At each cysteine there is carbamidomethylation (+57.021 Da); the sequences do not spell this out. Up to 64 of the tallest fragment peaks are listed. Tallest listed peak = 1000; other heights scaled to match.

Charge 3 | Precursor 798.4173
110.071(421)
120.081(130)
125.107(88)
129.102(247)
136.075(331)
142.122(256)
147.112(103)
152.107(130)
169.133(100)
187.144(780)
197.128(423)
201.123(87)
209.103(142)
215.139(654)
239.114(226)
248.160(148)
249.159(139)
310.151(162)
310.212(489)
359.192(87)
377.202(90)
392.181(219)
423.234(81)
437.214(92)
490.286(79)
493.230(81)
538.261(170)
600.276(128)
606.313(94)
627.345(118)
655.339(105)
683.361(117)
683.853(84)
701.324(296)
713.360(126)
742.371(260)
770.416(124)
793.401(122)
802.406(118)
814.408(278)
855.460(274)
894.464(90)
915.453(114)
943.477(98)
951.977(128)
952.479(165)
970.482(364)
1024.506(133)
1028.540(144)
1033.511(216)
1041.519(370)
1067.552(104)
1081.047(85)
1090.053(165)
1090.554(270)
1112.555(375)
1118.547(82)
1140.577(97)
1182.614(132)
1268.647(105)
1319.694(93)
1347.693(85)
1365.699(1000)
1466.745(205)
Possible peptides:
- LTLYDIAHTPGVAADLS[Formyl]HIETK - 0.90
Elemental formula: C107H169N27O35; Theoretical neutral mass: 2392.2274 Da; Error: +1.1 ppm; Explained intensity: 78%; Source protein: Malate dehydrogenase, mitochondrial (MDH2, P40926); Protein positions: 53-74; Observed mass: 2392.230 Da; Order taken from the database: I6-A7
Identified fragments:
110.071(421) imm(H)
120.081(130) ?
125.107(88) ?
129.102(247) y1-H2O
136.075(331) imm(Y)
142.122(256) ?
147.112(103) y1
152.107(130) ?
169.133(100) ?
187.144(780) a2
197.128(423) b2-H2O
201.123(87) ?
209.103(142) int AH
215.139(654) b2
239.114(226) int HT
248.160(148) y2
249.159(139) ?
310.151(162) int AHT
310.212(489) b3-H2O
359.192(87) y3-H2O
377.202(90) y3
392.181(219) int LYD
423.234(81) int IAHT
437.214(92) int DIAH
490.286(79) y4
493.230(81) int TLYD
538.261(170) ?
600.276(128) ?
606.313(94) b5
627.345(118) y5
655.339(105) ?
683.361(117) ?
683.853(84) ?
701.324(296) ?
713.360(126) ?
742.371(260) y6
770.416(124) ?
793.401(122) y15-H2O++
802.406(118) y15++
814.408(278) ?
855.460(274) y7
894.464(90) y17++
915.453(114) ?
943.477(98) b18-H2O++
951.977(128) y18++
952.479(165) b18++
970.482(364) y8
1024.506(133) ?
1028.540(144) b9
1033.511(216) y19++
1041.519(370) y9
1067.552(104) ?
1081.047(85) y20-H2O++
1090.053(165) y20++
1090.554(270) y20++ isotope
1112.555(375) y10
1118.547(82) ?
1140.577(97) y21++
1182.614(132) b11
1268.647(105) y12
1319.694(93) ?
1347.693(85) y13-H2O
1365.699(1000) y13
1466.745(205) y14

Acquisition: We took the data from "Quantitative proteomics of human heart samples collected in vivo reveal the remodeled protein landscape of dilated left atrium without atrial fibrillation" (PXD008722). The analysed material came from Homo sapiens. Sample details: material: right atrium biopsy; clinical group: mitral valve regurgitation; fraction: 4. Digestion of the proteins employed trypsin. Tandem mass spectra were obtained on Q Exactive by means of HCD fragmentation.